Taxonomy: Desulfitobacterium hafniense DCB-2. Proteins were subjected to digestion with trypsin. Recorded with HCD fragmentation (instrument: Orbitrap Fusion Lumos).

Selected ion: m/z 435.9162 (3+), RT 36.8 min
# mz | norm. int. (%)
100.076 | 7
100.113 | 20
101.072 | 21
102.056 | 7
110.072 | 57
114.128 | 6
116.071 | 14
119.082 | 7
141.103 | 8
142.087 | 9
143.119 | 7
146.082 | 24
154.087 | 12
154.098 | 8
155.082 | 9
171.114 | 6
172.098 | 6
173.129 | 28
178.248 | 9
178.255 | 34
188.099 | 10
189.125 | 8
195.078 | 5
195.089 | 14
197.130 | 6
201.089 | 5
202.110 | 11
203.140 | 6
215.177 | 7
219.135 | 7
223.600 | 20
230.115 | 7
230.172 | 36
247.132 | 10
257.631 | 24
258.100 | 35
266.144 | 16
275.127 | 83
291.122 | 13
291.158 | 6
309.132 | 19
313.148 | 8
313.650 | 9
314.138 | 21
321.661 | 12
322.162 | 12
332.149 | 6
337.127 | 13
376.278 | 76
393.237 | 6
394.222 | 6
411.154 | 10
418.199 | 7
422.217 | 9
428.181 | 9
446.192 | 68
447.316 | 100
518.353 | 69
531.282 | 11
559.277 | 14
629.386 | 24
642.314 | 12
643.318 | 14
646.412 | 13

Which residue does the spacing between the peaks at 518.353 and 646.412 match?
The peaks are 128.059 apart, matching glutamine (Q) with residue mass 128.059.

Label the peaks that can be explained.
447.316: y(2) | 275.127: b(2) | 376.278: y(1) | 518.353: y(3) | 446.192: b(4) | 110.072: imm(H) | 230.172: intact tag | 629.386: y(4)-NH3 | 101.072: imm(Q) | 314.138: b(3)-H2O | 223.600: b(4)++ | 309.132: internal HGN | 559.277: b(5) | 195.089: internal HG | 646.412: y(4) | 321.661: b(6)-H2O++ | 642.314: b(6)-H2O | 531.282: a(5) | 247.132: a(2) | 422.217: internal HGNI | 428.181: b(4)-H2O | 418.199: a(4) | 230.115: internal TQ | 332.149: b(3)

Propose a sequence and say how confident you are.
1. HHGNITQAAK[+229.1629], confident, 99%